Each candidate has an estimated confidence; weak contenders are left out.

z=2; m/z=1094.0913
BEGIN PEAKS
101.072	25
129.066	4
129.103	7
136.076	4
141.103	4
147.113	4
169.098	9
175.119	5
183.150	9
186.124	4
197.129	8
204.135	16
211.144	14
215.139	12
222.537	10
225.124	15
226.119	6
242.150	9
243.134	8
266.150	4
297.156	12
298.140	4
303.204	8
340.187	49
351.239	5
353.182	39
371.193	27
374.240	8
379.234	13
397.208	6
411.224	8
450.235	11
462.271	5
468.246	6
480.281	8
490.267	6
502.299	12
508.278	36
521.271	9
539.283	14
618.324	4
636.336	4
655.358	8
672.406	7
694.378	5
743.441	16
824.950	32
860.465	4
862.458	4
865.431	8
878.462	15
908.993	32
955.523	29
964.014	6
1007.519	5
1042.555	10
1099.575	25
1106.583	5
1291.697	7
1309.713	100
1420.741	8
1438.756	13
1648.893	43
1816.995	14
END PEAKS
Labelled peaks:
147.113 → y1
204.135 → y2
303.204 → y3
374.240 → y4
502.299 → y6
672.406 → y8
743.441 → y9
955.523 → y11
1042.555 → y12
1099.575 → y13
1309.713 → y15
655.358 → y15^2
1438.756 → y16
1648.893 → y18
824.950 → y18^2
860.465 → y19^2
1816.995 → y20
908.993 → y20^2
243.134 → b2
371.193 → b3
468.246 → b4
539.283 → b5
636.336 → b6
878.462 → b8
129.103 → y1-H2O
186.124 → y2-H2O
1291.697 → y15-H2O
1420.741 → y16-H2O
964.014 → y21-H2O^2
225.124 → b2-H2O
353.182 → b3-H2O
450.235 → b4-H2O
521.271 → b5-H2O
618.324 → b6-H2O
215.139 → a2
129.066 → AG internal
141.103 → PA-CO internal
169.098 → PA internal
183.150 → PL-CO internal
211.144 → PL internal
226.119 → QP internal
242.150 → LQ internal
266.150 → PAP internal
297.156 → QPA internal
340.187 → PLE internal
379.234 → PAPL internal
397.208 → EPLG internal
411.224 → APLE internal
508.278 → PAPLE internal
101.072 → imm Q
Interpretation: Q(deam)LQPAPLEPLGSPDAGLGAAVGK
Reliability: firm
Mods: deamidation on Q1
Elemental formula: C97H159N25O32
Theoretical neutral mass: 2186.1583 Da
Error: +4.5 ppm
Explained intensity: 91%
Measured neutral mass: 2186.168 Da
Order not shown by the fragments: Q1-L2, P9-L10, P13-D14, G16-L17, G18-A19

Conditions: Material from Homo sapiens was analysed. enzyme=trypsin. The peptide ions were fragmented by HCD.